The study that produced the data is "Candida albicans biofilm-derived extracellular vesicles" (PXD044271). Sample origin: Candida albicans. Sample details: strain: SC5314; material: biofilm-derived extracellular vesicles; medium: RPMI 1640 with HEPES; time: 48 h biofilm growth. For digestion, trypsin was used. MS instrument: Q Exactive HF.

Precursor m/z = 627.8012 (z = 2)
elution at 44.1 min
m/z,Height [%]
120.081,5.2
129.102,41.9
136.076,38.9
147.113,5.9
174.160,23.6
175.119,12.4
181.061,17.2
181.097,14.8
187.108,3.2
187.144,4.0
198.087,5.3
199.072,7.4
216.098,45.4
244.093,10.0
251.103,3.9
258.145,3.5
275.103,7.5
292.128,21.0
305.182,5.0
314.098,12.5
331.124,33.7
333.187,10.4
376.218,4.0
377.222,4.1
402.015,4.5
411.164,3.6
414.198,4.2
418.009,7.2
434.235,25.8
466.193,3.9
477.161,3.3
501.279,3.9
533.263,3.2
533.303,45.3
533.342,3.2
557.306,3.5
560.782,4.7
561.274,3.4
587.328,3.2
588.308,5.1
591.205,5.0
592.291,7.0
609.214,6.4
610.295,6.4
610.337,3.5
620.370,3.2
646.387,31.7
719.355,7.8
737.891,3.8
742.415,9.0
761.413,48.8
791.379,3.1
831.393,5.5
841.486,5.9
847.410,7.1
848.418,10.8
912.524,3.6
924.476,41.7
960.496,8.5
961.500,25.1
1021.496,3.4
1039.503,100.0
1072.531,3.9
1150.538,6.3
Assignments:
  175.119 y1
  333.187 y3
  434.235 y4
  533.303 y5
  646.387 y6
  761.413 y7
  924.476 y8
  1039.503 y9
  216.098 b2
  331.124 b3
  609.214 b5
  1021.496 y9-H2O
  1150.538 y10-NH3
  198.087 b2-H2O
  199.072 b2-NH3
  314.098 b3-NH3
  477.161 b4-NH3
  591.205 b5-H2O
  244.093 internal QD
  258.145 internal VTG
  136.076 Imm-Y
Suggested sequence: SQDYDIVTGTR [near certain]
Formula: C52H83N15O21
Backbone bonds with an ion: 8 of 10
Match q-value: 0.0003
Protein's organism: Candida albicans
Measured neutral mass: 1253.588 Da